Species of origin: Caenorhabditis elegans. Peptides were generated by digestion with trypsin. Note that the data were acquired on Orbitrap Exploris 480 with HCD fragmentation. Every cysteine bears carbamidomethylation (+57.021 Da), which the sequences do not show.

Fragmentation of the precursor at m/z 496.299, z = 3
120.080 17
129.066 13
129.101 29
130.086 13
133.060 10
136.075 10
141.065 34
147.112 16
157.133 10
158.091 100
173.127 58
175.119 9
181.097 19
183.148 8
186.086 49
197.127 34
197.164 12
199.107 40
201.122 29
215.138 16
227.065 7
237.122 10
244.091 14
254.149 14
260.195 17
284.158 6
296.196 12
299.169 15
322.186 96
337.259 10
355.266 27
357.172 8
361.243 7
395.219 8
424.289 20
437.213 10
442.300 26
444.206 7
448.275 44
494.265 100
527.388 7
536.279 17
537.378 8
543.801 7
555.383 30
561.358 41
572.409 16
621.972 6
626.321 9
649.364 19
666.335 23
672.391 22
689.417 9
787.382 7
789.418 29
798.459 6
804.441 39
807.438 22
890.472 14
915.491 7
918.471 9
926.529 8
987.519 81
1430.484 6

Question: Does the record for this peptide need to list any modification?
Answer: None to report.

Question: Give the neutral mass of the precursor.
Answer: It is 1485.875 Da, since (m/z − 1.00728) × 3 gives that value.

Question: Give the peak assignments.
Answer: y1 at 147.112, y2 at 260.195, y3 at 361.243, y4 at 448.275, y5 at 561.358, y6 at 689.417, y7 at 804.441, b3 at 355.266, b4 at 442.300, b5 at 555.383, b8 at 926.529, y1-H2O at 129.101, y1-NH3 at 130.086, y6-NH3 at 672.391, b3-H2O at 337.259, b4-H2O at 424.289, b5-H2O at 537.378, a5 at 527.388, internal-SLQD at 444.206

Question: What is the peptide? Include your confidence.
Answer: KLISLQDQLSTLK
Certainty: 99%
Runners-up: n/a

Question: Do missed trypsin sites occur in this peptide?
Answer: Missed after K1; count 1.